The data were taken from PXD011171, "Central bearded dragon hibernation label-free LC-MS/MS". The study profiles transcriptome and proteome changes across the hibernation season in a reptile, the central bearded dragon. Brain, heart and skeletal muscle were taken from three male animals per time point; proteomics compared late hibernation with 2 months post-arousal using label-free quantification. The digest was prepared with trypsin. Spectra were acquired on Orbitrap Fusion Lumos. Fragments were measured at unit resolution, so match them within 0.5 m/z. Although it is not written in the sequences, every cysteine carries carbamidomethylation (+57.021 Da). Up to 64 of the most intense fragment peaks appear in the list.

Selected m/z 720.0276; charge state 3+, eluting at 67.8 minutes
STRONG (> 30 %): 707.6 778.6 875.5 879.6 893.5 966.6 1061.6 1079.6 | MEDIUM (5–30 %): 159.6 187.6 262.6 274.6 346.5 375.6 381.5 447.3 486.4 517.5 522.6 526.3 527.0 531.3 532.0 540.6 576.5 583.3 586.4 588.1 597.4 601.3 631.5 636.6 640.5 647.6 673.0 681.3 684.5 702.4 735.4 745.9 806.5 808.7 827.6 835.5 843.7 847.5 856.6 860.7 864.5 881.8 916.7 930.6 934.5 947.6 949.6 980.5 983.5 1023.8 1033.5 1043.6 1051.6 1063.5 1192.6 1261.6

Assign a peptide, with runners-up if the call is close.
VGSHPEGAASWLSTAANFLSR [0.99]

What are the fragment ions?
966.6 -> y9, 1079.6 -> b11 or y10, 707.6 -> y6, 893.5 -> b10, 778.6 -> y7, 879.6 -> y8, 875.5 -> b10-H2O, 1061.6 -> b11-H2O, 806.5 -> b9, 636.6 -> y5, 1192.6 -> b12, 540.6 -> y10²⁺ or b11²⁺, 375.6 -> y3, 735.4 -> b8, 522.6 -> y4, 631.5 -> b13-H2O²⁺, 588.1 -> b12-H2O²⁺, 640.5 -> b13²⁺, 447.3 -> b10²⁺

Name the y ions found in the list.
y3, y4, y5, y6, y7, y8 and y9.

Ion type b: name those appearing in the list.
b8, b9, b10, b12 and b13.